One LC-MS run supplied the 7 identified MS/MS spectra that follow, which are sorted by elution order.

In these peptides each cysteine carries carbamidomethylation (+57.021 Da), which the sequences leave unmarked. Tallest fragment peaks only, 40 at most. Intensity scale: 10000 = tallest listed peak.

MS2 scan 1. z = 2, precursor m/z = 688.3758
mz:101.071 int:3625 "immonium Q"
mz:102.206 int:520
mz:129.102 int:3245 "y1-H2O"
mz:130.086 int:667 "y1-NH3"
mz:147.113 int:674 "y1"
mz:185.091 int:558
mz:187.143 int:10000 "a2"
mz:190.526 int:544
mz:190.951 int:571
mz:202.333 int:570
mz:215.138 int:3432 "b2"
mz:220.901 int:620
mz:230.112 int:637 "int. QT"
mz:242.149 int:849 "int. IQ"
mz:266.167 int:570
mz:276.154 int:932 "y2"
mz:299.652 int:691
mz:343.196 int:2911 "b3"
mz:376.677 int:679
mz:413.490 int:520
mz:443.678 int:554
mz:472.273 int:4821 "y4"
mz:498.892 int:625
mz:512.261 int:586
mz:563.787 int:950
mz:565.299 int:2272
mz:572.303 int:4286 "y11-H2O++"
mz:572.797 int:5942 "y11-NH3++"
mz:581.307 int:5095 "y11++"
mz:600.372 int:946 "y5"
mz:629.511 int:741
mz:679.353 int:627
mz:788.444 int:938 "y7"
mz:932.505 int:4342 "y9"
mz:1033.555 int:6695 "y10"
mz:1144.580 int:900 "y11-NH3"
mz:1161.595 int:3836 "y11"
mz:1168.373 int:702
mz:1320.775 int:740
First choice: TIQTGSSTKPVEK, very strong, 99%
PTMs: none | Molecular formula: C58H102N16O22 | Calculated monoisotopic mass: 1374.7355 Da | Mass error: +1.2 ppm | Protein match: Collagen alpha-1(XII) chain (COL12A1, Q99715) | Organism: Homo sapiens | Observed mass: 1374.737 Da

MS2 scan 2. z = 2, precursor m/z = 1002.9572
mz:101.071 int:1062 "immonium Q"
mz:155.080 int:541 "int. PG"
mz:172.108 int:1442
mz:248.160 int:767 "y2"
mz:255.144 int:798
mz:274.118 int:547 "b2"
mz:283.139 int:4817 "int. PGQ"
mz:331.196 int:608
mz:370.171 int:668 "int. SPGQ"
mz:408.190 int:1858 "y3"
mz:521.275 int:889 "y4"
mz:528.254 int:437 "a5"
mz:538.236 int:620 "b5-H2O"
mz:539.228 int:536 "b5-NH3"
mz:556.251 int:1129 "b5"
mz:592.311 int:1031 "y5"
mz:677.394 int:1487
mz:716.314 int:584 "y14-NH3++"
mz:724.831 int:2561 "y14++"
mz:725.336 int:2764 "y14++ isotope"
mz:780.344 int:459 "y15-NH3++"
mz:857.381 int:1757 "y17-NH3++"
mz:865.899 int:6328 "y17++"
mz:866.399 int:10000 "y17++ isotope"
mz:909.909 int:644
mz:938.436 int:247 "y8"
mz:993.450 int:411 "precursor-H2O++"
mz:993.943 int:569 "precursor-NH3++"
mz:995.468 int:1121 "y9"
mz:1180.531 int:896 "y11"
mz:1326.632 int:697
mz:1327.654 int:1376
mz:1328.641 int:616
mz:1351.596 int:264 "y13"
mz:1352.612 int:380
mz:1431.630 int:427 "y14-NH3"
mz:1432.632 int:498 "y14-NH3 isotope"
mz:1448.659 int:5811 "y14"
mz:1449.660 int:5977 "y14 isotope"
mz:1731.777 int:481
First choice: WSPGQPGNGQGSCVALCTK at M+1, strong, 85%
PTMs: only the fixed ones | Molecular formula: C83H130N26O28S2 | Calculated monoisotopic mass: 2002.8989 Da | Protein match: Proteoglycan 3 (PRG3, Q9Y2Y8) | Organism: Homo sapiens | Observed mass: 2003.900 Da (M+1 peak)

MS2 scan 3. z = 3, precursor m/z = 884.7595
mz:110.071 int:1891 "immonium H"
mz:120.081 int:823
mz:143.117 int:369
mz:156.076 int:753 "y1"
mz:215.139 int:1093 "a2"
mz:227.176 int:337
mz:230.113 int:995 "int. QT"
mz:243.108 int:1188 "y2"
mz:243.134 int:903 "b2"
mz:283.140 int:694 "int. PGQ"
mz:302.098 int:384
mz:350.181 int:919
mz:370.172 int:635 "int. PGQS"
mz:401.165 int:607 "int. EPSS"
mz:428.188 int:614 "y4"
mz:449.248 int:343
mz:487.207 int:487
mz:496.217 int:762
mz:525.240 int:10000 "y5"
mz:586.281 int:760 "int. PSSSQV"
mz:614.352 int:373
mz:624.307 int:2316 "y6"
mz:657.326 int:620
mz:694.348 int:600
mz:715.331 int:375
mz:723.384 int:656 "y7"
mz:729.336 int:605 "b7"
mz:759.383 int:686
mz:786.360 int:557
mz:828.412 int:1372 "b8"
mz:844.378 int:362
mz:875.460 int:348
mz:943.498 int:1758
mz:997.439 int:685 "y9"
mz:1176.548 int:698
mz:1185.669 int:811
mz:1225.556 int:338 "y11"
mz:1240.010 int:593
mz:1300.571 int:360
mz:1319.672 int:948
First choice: IEPSSSQVAEGQTLDLNCVVPGQSH, strong, 90%
PTMs: only the fixed ones | Molecular formula: C110H178N32O42S | Calculated monoisotopic mass: 2651.2497 Da | Mass error: +2.6 ppm | Protein match: Basement membrane-specific heparan sulfate proteoglycan core protein (HSPG2, P98160) | Organism: Homo sapiens | Observed mass: 2651.257 Da

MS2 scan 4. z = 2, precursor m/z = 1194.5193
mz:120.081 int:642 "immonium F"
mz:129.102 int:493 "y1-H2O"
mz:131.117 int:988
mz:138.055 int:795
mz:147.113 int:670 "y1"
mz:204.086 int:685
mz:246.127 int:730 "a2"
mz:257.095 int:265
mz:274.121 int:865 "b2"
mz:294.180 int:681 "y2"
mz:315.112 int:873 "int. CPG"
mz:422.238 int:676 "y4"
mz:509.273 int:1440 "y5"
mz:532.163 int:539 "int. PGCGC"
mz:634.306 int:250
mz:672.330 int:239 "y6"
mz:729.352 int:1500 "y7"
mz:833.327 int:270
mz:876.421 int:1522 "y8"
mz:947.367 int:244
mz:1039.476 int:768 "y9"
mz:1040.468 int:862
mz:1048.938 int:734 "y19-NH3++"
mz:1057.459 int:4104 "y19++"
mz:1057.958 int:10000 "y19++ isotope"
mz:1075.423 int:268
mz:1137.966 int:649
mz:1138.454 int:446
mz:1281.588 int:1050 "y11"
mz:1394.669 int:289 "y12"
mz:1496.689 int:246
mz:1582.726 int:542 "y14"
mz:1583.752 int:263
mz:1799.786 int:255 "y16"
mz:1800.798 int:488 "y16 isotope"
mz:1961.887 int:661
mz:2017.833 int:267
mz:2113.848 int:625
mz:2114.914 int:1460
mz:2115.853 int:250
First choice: LCPGCGCSTLNQYFGYSGAFK at M+1, strong, 90%
PTMs: only the fixed ones | Molecular formula: C104H151N27O32S3 | Calculated monoisotopic mass: 2386.0181 Da | Protein match: Serotransferrin (TF, P02787) | Organism: Homo sapiens | Observed mass: 2387.024 Da (M+1 peak)

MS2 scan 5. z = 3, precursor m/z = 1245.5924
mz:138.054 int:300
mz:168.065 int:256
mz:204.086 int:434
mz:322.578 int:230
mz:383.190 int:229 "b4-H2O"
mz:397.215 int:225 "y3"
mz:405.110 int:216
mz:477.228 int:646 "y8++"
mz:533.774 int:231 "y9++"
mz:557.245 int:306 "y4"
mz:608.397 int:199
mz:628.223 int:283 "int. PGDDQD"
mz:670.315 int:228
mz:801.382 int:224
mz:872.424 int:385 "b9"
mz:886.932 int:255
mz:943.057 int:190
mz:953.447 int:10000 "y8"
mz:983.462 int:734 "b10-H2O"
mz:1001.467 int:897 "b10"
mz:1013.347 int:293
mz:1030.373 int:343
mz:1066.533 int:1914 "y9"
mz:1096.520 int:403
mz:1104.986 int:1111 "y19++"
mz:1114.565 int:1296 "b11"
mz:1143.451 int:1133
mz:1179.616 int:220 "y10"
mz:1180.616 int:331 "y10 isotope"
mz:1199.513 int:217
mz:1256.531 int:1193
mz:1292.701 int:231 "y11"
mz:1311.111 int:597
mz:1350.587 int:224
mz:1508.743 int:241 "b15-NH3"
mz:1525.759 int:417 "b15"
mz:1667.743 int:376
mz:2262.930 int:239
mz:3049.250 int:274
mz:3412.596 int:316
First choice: EALSLGTEAELPNSLPGDDQDECLLLPGELCQHL at M+1, strong, 90%
PTMs: only the fixed ones | Molecular formula: C158H253N41O59S2 | Calculated monoisotopic mass: 3732.7499 Da | Protein match: Fibulin-2 (FBLN2, P98095) | Organism: Homo sapiens | Observed mass: 3733.755 Da (M+1 peak)

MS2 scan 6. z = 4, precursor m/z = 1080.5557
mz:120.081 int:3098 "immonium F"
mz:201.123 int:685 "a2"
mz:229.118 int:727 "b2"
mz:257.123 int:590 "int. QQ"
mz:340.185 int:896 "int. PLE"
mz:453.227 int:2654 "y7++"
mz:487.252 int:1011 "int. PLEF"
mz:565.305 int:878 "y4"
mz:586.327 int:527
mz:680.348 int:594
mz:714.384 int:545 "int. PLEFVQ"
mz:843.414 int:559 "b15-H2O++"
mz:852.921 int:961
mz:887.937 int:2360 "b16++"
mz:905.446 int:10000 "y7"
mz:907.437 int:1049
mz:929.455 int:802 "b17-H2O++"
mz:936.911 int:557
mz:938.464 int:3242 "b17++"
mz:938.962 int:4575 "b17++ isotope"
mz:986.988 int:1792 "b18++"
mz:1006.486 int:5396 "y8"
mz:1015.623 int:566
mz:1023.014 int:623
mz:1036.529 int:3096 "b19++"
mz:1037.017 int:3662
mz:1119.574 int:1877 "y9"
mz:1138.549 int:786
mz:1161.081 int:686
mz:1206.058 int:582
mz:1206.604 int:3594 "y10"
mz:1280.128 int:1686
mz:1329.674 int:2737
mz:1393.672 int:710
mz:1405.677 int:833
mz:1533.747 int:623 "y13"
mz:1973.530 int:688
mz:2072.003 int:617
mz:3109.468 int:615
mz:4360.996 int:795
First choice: VEDPVHGIHLETFTQATPVPLEFVQQAQSLTPQDYNLR at M+1, strong, 90%
PTMs: none | Molecular formula: C194H297N51O61 | Calculated monoisotopic mass: 4317.1706 Da | Protein match: Protein PRRC1 (PRRC1, Q96M27) | Organism: Homo sapiens | Observed mass: 4318.194 Da (M+1 peak)

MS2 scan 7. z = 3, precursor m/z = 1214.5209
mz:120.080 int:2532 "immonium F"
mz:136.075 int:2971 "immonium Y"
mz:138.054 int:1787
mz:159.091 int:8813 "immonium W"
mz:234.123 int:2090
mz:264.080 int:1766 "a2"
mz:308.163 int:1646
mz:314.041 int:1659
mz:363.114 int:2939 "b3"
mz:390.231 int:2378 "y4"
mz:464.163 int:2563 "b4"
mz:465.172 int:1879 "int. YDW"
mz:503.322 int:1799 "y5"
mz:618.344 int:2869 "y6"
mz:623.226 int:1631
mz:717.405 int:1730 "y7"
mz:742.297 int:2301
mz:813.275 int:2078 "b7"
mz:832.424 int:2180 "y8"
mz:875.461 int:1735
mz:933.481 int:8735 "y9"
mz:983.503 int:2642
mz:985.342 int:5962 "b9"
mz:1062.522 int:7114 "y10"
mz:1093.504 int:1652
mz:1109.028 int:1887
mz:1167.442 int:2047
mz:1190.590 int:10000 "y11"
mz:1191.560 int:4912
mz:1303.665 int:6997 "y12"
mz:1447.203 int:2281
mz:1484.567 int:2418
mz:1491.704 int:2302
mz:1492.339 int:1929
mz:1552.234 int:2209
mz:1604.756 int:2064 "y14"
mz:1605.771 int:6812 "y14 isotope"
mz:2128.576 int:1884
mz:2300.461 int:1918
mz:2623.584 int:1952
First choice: CMATYGEGDPTDNAQDFYDWLQETDVDLSGVK at M+1, strong, 90%
PTMs: only the fixed ones | Molecular formula: C156H226N38O59S2 | Calculated monoisotopic mass: 3639.5294 Da | Protein match: NADPH--cytochrome P450 reductase (POR, P16435) | Organism: Homo sapiens | Observed mass: 3640.541 Da (M+1 peak)

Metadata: Organism of origin: Homo sapiens. Sample conditions: fraction: 04. Fragmented using HCD.